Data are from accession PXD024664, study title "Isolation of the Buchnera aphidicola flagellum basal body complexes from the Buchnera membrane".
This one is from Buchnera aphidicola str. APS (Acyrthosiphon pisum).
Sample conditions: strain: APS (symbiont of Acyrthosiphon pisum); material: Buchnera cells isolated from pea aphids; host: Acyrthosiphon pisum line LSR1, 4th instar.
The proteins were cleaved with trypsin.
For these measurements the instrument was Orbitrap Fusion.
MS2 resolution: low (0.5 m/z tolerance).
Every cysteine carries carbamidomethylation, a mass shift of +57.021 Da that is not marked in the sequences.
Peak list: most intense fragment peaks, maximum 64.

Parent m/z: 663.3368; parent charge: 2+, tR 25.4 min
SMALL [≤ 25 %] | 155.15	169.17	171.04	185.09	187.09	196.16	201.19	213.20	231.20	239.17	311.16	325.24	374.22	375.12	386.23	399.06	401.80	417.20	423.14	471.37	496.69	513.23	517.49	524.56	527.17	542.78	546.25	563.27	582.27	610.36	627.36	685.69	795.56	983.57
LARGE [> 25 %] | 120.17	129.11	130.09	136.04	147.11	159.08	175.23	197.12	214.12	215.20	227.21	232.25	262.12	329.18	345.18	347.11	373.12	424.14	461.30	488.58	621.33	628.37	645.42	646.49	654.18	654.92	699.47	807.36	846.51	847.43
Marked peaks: 147.11 [y1]; 424.14 [y3]; 699.47 [y5]; 846.51 [y6]; 983.57 [y7]; 542.78 [y8^2]; 627.36 [b5]; 129.11 [y1-H2O]; 325.24 [b3-H2O]; 610.36 [b5-NH3]; 214.12 [a2]; 654.18 [precursor-H2O^2]; 120.17 [Imm-F]; 136.04 [Imm-Y]
Candidate sequences:
1) QITHFFQNYK - 0.99
Calculated mass: 1324.6564 Da; Error: +2.0 ppm; Explained intensity: 28%; Bond coverage: 6 of 9; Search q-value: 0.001